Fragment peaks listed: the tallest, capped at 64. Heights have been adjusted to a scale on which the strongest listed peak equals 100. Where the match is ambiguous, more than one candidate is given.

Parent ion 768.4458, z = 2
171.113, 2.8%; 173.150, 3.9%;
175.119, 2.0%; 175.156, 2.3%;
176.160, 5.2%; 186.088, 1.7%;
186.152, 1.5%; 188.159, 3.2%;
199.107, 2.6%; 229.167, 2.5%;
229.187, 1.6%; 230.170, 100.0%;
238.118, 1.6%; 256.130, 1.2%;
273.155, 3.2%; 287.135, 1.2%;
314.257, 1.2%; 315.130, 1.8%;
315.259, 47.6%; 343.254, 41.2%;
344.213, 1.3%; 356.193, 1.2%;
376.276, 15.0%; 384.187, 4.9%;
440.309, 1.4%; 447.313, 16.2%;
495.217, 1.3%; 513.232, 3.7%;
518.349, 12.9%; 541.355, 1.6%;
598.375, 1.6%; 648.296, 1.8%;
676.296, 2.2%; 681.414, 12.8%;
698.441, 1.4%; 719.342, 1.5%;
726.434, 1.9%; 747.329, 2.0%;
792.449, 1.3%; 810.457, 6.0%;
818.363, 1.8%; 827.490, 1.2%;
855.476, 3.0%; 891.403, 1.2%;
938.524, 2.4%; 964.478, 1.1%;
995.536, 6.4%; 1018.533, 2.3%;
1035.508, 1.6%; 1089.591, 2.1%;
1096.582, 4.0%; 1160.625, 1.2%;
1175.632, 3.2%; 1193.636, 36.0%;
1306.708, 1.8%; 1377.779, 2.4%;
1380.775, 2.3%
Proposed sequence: [TMT6plex]-IPTGQEYAAK[TMT6plex]
Posterior probability: 0.99
PTMs: a TMT 6/10/11-plex tag on the N-terminus and a TMT 6/10/11-plex tag on K10
Chemical formula: C64[13C]8H116N14[15N]2O20
Error: +0.6 ppm
Intensity explained: 86%
Bond coverage: 9 of 9
Protein match: Calcium/calmodulin-dependent protein kinase type II subunit delta (CAMK2D, Q13557)
Residues: 34-43
Taxon: Homo sapiens
Precursor neutral mass: 1534.877 Da
Residues whose order the peaks leave open: none
Annotated peaks: 230.170 = intact tag, 315.259 = a1, 343.254 = b1, 1193.636 = y9, 447.313 = y2, 376.276 = y1, 518.349 = y3, 681.414 = y4, 995.536 = y7, 810.457 = y5, 384.187 = internal-PTGQ, 1096.582 = y8, 513.232 = internal-PTGQE, 1175.632 = y9-18, 855.476 = b6, 171.113 = internal-PT-28, 199.107 = internal-PT, 1018.533 = b7, 676.296 = internal-PTGQEY, 726.434 = b5, 315.130 = internal-GQE, 186.088 = internal-GQ, 598.375 = b4, 541.355 = b3, 238.118 = internal-PTG-18, 698.441 = a5, 440.309 = b2, 792.449 = y5-18, 256.130 = internal-PTG, 1160.625 = b9, 287.135 = internal-TGQ

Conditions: Origin (species): Homo sapiens. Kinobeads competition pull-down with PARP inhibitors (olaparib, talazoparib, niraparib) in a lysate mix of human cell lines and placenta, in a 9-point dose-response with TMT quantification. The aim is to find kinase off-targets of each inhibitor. Conditions of this sample: material: lysate mix of HEK293, K-562, HepG2 cells and placenta; method: kinobeads pull-down, TMT labelled. Proteolysis was carried out with trypsin.